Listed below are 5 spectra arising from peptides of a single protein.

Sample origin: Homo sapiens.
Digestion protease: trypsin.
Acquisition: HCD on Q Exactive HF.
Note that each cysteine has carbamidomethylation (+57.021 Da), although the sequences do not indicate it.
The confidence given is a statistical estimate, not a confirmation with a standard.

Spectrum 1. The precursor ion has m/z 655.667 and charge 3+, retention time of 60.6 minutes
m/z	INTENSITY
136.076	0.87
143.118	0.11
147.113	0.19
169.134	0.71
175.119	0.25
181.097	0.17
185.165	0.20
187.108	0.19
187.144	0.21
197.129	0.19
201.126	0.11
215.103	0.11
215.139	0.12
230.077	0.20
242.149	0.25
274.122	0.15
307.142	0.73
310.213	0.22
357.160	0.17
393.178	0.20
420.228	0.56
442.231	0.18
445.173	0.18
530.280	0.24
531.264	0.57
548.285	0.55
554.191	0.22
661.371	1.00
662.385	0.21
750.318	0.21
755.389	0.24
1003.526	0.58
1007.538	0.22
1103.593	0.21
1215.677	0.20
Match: ETYCPVIVDNLIQLCK
Probability: 99%
Ion assignments: immonium Y 136.08 | y(1) 147.11 | internal PV-28 169.13 | internal VD-28 187.11 | internal PV 197.13 | internal VD 215.10 | internal DN 230.08 | internal IQ 242.15 | internal LC 274.12 | y(2) 307.14 | internal PVI 310.21 | internal CPV 357.16 | y(3) 420.23 | internal IVDN 442.23 | y(4)-18 530.28 | y(4)-17 531.26 | y(4) 548.29 | b(4) 554.19 | y(5) 661.37 | b(6) 750.32 | y(8) 1003.53 | y(10) 1215.68

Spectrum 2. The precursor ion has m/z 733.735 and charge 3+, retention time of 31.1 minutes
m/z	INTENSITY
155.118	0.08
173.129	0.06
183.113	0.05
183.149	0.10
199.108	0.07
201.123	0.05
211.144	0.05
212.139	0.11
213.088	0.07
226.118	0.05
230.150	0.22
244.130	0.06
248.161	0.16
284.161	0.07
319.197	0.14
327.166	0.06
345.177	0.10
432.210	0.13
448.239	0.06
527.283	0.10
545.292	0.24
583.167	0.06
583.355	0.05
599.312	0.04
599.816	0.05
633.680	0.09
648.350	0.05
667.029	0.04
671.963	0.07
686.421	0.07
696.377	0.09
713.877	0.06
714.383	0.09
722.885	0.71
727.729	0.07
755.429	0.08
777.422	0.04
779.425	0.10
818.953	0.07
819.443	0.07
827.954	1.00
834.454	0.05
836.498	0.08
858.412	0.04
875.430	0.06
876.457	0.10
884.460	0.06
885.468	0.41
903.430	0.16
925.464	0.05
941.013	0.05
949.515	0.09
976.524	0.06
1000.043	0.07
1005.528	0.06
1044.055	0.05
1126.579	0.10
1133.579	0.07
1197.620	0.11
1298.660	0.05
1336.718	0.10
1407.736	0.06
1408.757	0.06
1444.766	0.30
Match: LSTKDPLPTIASREEIEATK
Probability: 99%
Ion assignments: a(2) 173.13 | b(2)-18 183.11 | internal PL-28 183.15 | internal PT 199.11 | b(2) 201.12 | internal PL 211.14 | internal DP 213.09 | y(2)-18 230.15 | internal KD 244.13 | y(2) 248.16 | b(3)-18 284.16 | y(3) 319.20 | internal TKD-18 327.17 | internal TKD 345.18 | internal STKD 432.21 | y(4) 448.24 | b(5)-18 527.28 | b(5) 545.29 | y(18)^3 667.03 | y(13)-18^2 713.88 | y(13)-18^2 M+1 714.38 | y(13)^2 722.89 | p-18^3 727.73 | b(7) 755.43 | y(14)^2 779.43 | y(15)-18^2 818.95 | y(15)-17^2 819.44 | y(15)^2 827.95 | y(16)-18^2 876.46 | y(16)^2 885.47 | y(17)^2 949.52 | b(18)^2 976.52 | y(18)^2 1000.04 | y(10) 1133.58 | y(13) 1444.77

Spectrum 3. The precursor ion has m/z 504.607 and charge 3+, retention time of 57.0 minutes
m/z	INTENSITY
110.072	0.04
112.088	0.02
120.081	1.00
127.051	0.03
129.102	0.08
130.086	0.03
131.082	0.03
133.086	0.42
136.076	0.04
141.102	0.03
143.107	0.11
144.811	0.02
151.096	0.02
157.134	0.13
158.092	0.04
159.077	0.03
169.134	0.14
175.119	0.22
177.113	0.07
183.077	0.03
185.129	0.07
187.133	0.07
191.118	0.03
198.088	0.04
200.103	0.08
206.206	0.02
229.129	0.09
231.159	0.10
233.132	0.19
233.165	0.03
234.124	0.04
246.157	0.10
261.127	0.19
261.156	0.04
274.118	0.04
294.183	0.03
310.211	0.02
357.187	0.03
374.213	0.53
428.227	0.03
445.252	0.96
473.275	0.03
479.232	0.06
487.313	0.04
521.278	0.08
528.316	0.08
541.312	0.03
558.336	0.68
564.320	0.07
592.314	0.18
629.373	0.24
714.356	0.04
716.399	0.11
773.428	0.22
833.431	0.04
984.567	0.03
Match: M[Oxidation]ILFAFGSALAQAR
Probability: 99%
Ion assignments: immonium R-17 112.09 | immonium F 120.08 | internal SA-28 131.08 | internal AL-28 157.13 | y(1)-17 158.09 | internal SA 159.08 | y(1) 175.12 | internal AL 185.13 | internal AQ 200.10 | y(2)-17 229.13 | a(2) 233.13 | y(2) 246.16 | b(2) 261.13 | b(3)-64 310.21 | y(3)-17 357.19 | b(3) 374.21 | y(4)-17 428.23 | y(4) 445.25 | b(4) 521.28 | b(5)-64 528.32 | y(5)-17 541.31 | y(5) 558.34 | a(5) 564.32 | b(5) 592.31 | y(6) 629.37 | y(7) 716.40 | y(8) 773.43

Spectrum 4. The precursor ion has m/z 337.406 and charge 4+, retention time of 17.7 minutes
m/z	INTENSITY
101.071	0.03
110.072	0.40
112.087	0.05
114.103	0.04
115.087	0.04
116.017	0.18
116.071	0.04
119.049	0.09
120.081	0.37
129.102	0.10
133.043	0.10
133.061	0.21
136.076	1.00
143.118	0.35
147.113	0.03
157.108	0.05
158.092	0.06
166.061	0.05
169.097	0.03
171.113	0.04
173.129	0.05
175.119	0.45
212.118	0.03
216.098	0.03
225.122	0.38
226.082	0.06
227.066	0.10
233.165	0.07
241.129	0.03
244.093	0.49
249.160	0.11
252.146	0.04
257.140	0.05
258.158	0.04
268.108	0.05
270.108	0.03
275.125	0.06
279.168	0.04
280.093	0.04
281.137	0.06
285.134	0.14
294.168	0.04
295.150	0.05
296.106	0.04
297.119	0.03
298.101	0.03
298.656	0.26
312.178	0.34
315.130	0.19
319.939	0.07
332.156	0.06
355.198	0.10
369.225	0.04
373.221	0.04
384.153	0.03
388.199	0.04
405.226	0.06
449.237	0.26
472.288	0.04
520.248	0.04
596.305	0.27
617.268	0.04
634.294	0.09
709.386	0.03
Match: DQACYIFHHR
Probability: 99%
Ion assignments: immonium Q 101.07 | immonium H 110.07 | immonium R-17 112.09 | immonium F 120.08 | immonium C(cam) 133.04 | immonium Y 136.08 | y(1)-18 157.11 | y(1)-17 158.09 | y(1) 175.12 | a(2) 216.10 | y(3)^2 225.12 | b(2)-18 226.08 | b(2)-17 227.07 | b(2) 244.09 | internal FH-28 257.14 | internal HH 275.13 | internal FH 285.13 | y(2)-18 294.17 | y(2)-17 295.15 | b(3)-18 297.12 | b(3)-17 298.10 | y(4)^2 298.66 | y(2) 312.18 | b(3) 315.13 | y(5)^2 355.20 | y(3) 449.24 | y(4) 596.31 | y(5) 709.39

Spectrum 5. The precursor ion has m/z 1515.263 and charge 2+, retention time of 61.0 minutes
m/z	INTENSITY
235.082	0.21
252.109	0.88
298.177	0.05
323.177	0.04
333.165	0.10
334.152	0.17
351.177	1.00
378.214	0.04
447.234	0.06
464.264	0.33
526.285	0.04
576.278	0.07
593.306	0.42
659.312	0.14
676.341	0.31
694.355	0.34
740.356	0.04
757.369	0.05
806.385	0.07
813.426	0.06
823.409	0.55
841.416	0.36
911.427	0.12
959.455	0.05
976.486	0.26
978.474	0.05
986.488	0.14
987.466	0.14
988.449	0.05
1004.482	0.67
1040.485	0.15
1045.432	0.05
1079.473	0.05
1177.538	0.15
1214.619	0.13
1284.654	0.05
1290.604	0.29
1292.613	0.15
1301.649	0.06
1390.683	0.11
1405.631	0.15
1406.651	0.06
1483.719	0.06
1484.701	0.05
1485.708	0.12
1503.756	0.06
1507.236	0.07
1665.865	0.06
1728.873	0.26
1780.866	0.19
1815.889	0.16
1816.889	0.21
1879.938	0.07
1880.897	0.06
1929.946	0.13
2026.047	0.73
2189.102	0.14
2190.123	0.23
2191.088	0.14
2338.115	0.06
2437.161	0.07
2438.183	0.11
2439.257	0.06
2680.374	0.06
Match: NHVLETFYPISPIIDLHECNIYDVK
Probability: 99%
Ion assignments: b(2)-17 235.08 | b(2) 252.11 | internal PIS 298.18 | a(3) 323.18 | b(3)-18 333.17 | b(3)-17 334.15 | b(3) 351.18 | b(4)-17 447.23 | b(4) 464.26 | b(5)-17 576.28 | b(5) 593.31 | b(6)-18 676.34 | b(6) 694.36 | a(7) 813.43 | b(7)-18 823.41 | b(7) 841.42 | y(7) 911.43 | a(8) 976.49 | b(8)-18 986.49 | b(8)-17 987.47 | b(8) 1004.48 | y(8) 1040.49 | y(9) 1177.54 | b(10) 1214.62 | y(10) 1290.60 | b(11) 1301.65 | y(11) 1405.63 | y(14) 1728.87 | y(15) 1815.89 | y(15) M+1 1816.89 | y(17) 2026.05 | y(18) 2189.10 | y(18) M+1 2190.12

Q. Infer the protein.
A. Large ribosomal subunit protein mL37 (MRPL37, Q9BZE1).

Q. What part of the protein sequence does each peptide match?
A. DQACYIFHHR (101-110), ETYCPVIVDNLIQLCK (174-189), LSTKDPLPTIASREEIEATK (230-249), NHVLETFYPISPIIDLHECNIYDVK (250-274), MILFAFGSALAQAR (313-326).

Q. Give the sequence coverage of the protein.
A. 85 of 423 amino acid residues (20%).